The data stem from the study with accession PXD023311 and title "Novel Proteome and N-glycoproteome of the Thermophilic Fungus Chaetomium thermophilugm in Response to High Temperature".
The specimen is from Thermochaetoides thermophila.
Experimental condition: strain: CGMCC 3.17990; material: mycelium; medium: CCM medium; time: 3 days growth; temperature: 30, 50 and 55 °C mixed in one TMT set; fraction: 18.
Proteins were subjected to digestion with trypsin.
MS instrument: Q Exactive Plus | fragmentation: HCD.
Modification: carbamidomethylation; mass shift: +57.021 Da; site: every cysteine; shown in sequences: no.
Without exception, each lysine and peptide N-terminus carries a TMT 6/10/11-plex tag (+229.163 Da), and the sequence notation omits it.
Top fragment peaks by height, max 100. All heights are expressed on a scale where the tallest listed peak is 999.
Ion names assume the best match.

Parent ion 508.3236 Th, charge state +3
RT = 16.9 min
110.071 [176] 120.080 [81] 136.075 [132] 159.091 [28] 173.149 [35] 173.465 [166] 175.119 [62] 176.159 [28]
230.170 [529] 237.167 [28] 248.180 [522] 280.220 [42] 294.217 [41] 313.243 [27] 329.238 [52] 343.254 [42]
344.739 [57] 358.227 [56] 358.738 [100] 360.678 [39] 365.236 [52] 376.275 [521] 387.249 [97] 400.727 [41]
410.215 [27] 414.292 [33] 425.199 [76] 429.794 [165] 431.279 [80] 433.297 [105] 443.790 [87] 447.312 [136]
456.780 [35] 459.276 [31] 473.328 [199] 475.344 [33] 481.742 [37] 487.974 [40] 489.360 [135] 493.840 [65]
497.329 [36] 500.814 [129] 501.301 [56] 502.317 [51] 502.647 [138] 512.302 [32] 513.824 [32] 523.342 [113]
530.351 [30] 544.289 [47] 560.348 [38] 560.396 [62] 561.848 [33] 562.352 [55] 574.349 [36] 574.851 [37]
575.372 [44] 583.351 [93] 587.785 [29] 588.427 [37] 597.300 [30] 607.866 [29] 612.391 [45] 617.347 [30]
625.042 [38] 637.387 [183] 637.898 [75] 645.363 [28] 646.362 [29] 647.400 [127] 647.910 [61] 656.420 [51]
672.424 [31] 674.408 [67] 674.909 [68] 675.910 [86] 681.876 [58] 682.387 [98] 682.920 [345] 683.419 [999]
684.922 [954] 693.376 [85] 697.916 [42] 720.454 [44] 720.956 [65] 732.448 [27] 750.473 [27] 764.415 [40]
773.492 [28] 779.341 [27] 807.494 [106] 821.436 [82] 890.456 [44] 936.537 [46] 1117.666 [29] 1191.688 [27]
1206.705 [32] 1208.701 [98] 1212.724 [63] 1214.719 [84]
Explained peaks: 376.275 is y1, 523.342 is y2, 637.387 is y3, 750.473 is y4, 807.494 is y5, 936.537 is y6, 294.217 is b1++, 358.738 is b2++, 773.492 is b3, 387.249 is b3++, 443.790 is b4++, 500.814 is b5++, 574.349 is b6++, 502.317 is prec-H2O+++, 502.647 is prec-NH3+++, 120.080 is F immonium, 230.170 is tag ion, 574.851 is b6++ isotope
Possible identities:
1) KQ(deam)GINFK [almost certain]
Modifications: deamidation on Q2
Share of listed intensity explained: 24%
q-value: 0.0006
Measured neutral mass: 1521.949 Da
Residues the ladder does not order: none